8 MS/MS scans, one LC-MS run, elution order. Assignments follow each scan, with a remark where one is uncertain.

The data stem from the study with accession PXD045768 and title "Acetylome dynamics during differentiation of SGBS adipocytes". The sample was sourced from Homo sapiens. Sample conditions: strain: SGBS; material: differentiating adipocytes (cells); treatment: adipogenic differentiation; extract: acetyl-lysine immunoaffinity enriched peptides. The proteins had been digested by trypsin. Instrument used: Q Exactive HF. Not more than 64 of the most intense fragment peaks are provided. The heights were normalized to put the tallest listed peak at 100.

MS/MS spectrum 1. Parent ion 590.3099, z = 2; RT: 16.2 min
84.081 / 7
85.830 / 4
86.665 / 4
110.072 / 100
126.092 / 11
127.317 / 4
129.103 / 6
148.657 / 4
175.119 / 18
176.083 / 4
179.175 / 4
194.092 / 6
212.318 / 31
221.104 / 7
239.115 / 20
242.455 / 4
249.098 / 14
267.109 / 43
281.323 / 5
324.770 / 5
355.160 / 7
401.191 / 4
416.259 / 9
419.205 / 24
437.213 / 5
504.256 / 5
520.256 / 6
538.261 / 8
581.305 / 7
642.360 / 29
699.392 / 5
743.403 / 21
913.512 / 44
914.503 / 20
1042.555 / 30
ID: HEK[Acetyl]TPEQLR
P(correct): 99%
Matched intensity: 75%
Source protein: Medium-chain acyl-CoA ligase ACSF2, mitochondrial (ACSF2, Q96CM8)
Protein positions: 294-302
Order not fixed by the main ion series: P5-E6, Q7-L8
Peak assignments:
110.07: Imm-H
126.09: Imm-K(ac)-NH3
175.12: y1
239.12: a2
249.10: b2-H2O
267.11: b2
355.16: int(PEQ)
416.26: y3
419.21: b3-H2O
437.21: b3
520.26: b4-H2O
538.26: b4
581.31: p-H2O(2+)
642.36: y5
743.40: y6
913.51: y7
1042.56: y8

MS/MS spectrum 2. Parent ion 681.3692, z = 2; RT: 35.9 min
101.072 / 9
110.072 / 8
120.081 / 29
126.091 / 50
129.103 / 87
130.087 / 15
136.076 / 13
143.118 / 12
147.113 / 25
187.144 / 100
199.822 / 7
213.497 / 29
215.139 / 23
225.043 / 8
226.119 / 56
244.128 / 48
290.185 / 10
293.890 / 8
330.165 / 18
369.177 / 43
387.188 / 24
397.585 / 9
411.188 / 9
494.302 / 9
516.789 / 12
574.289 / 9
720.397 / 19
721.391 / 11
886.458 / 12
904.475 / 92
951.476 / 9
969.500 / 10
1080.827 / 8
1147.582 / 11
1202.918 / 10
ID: TLDKPSPETFVK
P(correct): 99%
Matched intensity: 64%
Source protein: Very-long-chain 3-oxoacyl-CoA reductase (HSD17B12, Q53GQ0)
Protein positions: 246-257
Order not fixed by the main ion series: T1-L2, P5-S6, P7-E8, F10-V11
Peak assignments:
120.08: Imm-F
129.10: y1-H2O
130.09: y1-NH3
147.11: y1
187.14: a2
215.14: b2
244.13: int(DK)
330.17: b3
411.19: int(PSPE)
494.30: y4
516.79: y9(2+)
574.29: int(PETFV)
720.40: y6
721.39: b7-H2O
886.46: y8-H2O
904.48: y8
951.48: b9-H2O
969.50: b9
1147.58: y10

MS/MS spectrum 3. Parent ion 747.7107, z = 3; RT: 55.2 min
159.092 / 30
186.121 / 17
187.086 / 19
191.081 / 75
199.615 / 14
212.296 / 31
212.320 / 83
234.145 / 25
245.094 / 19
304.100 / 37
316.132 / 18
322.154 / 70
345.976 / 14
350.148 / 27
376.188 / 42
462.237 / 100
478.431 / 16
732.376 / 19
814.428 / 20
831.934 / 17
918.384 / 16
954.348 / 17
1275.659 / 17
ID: YWGTATTGKPHVAYFVPMSK
P(correct): 90%
Matched intensity: 41%
Source protein: Tyrosine--tRNA ligase, cytoplasmic (YARS1, P54577)
Protein positions: 39-58
Order not fixed by the main ion series: Y1-W2, G3-A5, T6-K9, P10-V16, P17-M18, S19-K20
Peak assignments:
159.09: Imm-W
234.15: y2
316.13: int(PMS)
322.15: a2
350.15: b2
462.24: y4
831.93: y15(2+)
1275.66: y11

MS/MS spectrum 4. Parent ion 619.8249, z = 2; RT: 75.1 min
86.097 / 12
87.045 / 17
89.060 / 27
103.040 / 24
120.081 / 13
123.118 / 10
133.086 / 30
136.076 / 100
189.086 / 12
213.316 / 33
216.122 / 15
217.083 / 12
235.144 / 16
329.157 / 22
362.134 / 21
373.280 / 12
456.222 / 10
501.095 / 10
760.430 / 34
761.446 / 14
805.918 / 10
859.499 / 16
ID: DTYVGSGWLIK
P(correct): 90%
Matched intensity: 47%
Source protein: Peptidyl-prolyl cis-trans isomerase FKBP10 (FKBP10, Q96AY3)
Protein positions: 202-212
Order not fixed by the main ion series: D1-T2, G5-W8, L9-K11
Peak assignments:
86.10: Imm-L/I
136.08: Imm-Y
189.09: a2
217.08: b2
362.13: b3-H2O
373.28: y3
760.43: y7
859.50: y8

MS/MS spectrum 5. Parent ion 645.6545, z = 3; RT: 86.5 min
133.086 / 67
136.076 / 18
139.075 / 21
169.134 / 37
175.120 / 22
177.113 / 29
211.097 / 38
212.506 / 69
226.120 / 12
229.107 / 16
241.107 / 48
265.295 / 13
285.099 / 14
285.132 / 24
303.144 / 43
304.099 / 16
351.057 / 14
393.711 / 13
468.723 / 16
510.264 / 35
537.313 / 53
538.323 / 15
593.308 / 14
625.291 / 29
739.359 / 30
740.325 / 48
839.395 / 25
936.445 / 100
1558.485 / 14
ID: TPQDSPIFLPVDDTSFR
P(correct): 90%
Matched intensity: 34%
Source protein: Fatty acid synthase (FASN, P49327)
Protein positions: 1407-1423
Order not fixed by the main ion series: T1-I7, F8-L9, T14-F16
Peak assignments:
175.12: y1
468.72: y8(2+)
510.26: y4
625.29: y5
739.36: b7
740.33: y6
839.40: y7
936.45: y8

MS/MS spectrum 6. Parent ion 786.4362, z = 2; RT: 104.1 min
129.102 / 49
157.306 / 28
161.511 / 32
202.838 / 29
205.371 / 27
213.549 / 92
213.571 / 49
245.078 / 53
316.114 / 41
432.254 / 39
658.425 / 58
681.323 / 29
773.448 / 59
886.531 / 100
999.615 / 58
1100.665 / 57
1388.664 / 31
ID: GVDEATIIDILTK[Formyl]R
P(correct): 40%
Peak assignments:
129.10: a2
245.08: int(DE)
316.11: int(DEA)
432.25: y3
658.43: y5
773.45: y6
886.53: y7
999.62: y8
1100.67: y9

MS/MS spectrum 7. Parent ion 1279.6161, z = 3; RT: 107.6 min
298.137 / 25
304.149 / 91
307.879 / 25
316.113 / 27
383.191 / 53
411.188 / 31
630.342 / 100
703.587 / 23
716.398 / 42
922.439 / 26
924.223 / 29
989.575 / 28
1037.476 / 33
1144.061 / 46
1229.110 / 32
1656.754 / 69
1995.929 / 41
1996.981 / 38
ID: EEGIENFDVYAIK[Acetyl]PGHPLQ[Deamidated]PDFFLDEYPEAVSK
P(correct): 85%
Matched intensity: 57%
Source protein: Hydroxysteroid dehydrogenase-like protein 2 (HSDL2, Q6YN16)
Protein positions: 251-283
Order not fixed by the main ion series: E1-G3, I4-I12, P14-H16, P17-Q19, P20-L24, E26-Y27, P28-K33
Peak assignments:
298.14: int(PEA)
316.11: b3
411.19: b4-H2O
630.34: y6
922.44: y8
1037.48: y9
1144.06: y20(2+)
1229.11: y21(2+)
1656.75: y14
1995.93: y17

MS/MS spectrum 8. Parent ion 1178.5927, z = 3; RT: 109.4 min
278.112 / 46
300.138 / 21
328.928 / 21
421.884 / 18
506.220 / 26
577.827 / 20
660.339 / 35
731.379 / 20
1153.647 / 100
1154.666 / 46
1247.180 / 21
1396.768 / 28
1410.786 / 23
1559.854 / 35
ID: YNLDVFQYELYNPMALYGSVPVLLAHNPHR
P(correct): 60%
Peak assignments:
278.11: b2
300.14: int(PMA)
506.22: b4
660.34: y5
731.38: y6
1153.65: y10
1396.77: y13
1559.85: y14